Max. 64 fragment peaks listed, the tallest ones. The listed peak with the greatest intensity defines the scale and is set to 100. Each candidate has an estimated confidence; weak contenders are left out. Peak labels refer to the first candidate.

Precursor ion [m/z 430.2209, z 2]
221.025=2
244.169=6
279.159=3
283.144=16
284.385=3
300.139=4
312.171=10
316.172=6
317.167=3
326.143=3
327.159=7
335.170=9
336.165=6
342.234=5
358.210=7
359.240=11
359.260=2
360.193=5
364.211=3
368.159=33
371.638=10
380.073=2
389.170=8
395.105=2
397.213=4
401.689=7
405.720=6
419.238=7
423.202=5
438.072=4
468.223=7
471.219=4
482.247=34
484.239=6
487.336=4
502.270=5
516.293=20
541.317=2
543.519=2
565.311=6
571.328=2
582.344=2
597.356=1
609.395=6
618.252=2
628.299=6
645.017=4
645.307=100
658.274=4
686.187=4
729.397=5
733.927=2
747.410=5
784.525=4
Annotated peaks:
mz,ion
645.307,y5
482.247,y4
368.159,internal-YFG
335.170,y3
360.193,b3-H2O
Proposed peptide: TIYFGMK
How sure: 90%
PTMs: none; Elemental formula: C41H62N8O10S; Calculated monoisotopic mass: 858.4310 Da; Error: -4.3 ppm; Bond coverage: 3 of 6; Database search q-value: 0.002; Protein match: Uncharacterized protein C922.04 (SPAC922.04, Q9URX2); Position in protein: 33-39; Observed mass: 858.427 Da; Stretches of unproven order: T1-I2, G5-K7

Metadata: Origin (species): Schizosaccharomyces pombe 927. The study identifies translational activators (Cbp7, Cbp8) and partners controlling Cytb and Cox1 synthesis in fission yeast mitochondria. cMyc-tagged Cbp7, Mrh5 and Ppr4 were immunoprecipitated from mitochondrial extracts, with an untagged wild type as control, and co-purifying proteins were identified by LC-MS/MS. Recorded for this sample: material: mitochondria; extract: anti-cMyc immunoprecipitate. Proteins were subjected to digestion with trypsin. MS instrument: timsTOF Pro.